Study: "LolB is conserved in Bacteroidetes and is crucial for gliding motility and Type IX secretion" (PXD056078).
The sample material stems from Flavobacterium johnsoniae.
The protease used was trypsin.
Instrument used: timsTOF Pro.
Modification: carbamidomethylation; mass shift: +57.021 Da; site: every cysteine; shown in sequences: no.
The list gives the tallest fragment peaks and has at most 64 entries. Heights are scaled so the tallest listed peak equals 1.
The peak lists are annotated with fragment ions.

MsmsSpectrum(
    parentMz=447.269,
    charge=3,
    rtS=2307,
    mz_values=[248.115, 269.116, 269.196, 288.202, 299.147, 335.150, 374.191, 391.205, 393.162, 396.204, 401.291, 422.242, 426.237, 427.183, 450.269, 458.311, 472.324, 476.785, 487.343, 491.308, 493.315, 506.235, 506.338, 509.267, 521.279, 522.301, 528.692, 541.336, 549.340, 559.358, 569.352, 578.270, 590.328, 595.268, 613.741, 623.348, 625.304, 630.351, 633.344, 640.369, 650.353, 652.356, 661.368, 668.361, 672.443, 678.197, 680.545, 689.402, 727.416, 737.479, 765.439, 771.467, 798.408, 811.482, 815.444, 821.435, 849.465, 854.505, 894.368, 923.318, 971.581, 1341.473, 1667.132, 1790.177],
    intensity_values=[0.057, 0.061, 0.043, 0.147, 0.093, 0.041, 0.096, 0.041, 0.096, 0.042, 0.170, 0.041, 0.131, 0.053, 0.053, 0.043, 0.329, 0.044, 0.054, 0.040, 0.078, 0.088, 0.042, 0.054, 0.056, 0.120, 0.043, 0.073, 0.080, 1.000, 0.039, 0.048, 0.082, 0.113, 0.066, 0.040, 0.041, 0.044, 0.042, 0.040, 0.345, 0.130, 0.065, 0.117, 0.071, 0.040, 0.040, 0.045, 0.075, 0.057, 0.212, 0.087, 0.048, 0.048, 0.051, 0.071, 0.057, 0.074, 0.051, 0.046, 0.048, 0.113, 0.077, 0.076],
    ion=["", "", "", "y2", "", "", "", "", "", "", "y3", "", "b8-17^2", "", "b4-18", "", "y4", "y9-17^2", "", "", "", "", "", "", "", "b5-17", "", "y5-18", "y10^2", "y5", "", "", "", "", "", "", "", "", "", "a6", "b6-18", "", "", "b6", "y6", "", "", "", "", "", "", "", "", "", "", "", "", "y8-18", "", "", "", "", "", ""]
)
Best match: EIKPAEISAILR
Estimated probability: 99%
Mods: none; Calculated mass: 1338.7871 Da; Explained intensity: 47%; Cleavages seen: 6 of 11; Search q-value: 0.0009; Protein match: ATP synthase subunit alpha (atpA, A5FL34); Residues: 3-14; Measured neutral mass: 1338.785 Da; Specificity: one end was not made by the enzyme